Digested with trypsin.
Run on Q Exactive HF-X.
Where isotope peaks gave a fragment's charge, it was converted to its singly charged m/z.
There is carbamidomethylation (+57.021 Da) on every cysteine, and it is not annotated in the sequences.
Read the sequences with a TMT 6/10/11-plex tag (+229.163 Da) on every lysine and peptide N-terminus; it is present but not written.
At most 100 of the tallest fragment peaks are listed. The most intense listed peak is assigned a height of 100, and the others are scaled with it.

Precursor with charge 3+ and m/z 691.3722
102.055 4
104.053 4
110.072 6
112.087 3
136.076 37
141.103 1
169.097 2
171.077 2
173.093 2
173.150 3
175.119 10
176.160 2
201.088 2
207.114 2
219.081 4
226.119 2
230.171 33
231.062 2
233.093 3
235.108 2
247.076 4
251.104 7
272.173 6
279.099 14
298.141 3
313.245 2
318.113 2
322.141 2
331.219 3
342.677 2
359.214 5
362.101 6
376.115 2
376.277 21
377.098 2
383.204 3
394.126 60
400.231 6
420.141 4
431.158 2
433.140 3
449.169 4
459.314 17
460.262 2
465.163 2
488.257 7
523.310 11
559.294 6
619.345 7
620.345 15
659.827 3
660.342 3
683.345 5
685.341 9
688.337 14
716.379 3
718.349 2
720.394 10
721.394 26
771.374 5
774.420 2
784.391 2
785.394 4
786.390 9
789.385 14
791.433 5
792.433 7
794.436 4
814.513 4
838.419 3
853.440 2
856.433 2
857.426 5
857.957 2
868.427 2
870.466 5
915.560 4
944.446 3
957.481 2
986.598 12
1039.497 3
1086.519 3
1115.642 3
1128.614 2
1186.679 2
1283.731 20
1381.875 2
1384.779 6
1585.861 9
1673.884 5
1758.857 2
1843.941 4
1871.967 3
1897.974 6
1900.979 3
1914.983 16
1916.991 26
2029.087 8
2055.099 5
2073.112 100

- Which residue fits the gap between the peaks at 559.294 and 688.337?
  The gap amounts to 129.043; the matching residue is glutamate (E) at residue mass 129.043.

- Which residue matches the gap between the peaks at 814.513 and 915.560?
  The gap is 101.047, which matches threonine (T), residue mass 101.048.

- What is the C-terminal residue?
  The residue is arginine (R).

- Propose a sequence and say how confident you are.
  * EEAETPAEATGKPQR | 99%

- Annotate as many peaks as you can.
  immonium E (102.055), immonium R-NH3 (112.087), y(1) (175.119), cleaved tag (230.171), a(1) (331.219), b(1) (359.214), y(3)-NH3 (383.204), y(3) (400.231), a(2) (460.262), b(2) (488.257), b(3) (559.294), a(4) (660.342), b(4) (688.337), b(5)-H2O (771.374), b(5) (789.385), y(5) (814.513), b(6)-H2O (868.427), y(6) (915.560), b(7) (957.481), y(7) (986.598), b(8) (1086.519), y(8) (1115.642), y(9) (1186.679), y(10) (1283.731), y(11) (1384.779)

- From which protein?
  Protein KRI1 homolog (KRI1, Q8N9T8), residues 593 to 607.

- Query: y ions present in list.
  y1, y3, y5, y6, y7, y8, y9, y10 and y11.